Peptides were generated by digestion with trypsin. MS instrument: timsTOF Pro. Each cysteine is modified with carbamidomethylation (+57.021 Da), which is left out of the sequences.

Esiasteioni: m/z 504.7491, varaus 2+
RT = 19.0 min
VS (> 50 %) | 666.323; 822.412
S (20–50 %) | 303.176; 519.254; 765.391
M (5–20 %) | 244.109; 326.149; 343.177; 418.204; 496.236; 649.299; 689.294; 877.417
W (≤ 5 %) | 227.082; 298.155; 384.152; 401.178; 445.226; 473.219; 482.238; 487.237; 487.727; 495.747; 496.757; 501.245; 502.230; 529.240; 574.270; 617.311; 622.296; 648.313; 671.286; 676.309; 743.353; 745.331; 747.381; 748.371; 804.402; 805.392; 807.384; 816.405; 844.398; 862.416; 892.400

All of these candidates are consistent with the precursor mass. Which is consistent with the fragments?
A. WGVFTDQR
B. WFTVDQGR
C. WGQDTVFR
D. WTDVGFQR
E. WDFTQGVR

A, peptide WGVFTDQR.

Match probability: 99%
Annotated peaks:
822.41: y7+
666.32: y5+
765.39: y6+
519.25: y4+
303.18: y2+
496.24: p-NH3++
244.11: b2+
418.20: y3+
649.30: y5-NH3+
343.18: b3+
648.31: y5-H2O+
805.39: y7-NH3+
502.23: y4-NH3+
401.18: y3-NH3+
804.40: y7-H2O+
747.38: y6-H2O+
748.37: y6-NH3+
501.25: y4-H2O+
495.75: p-H2O++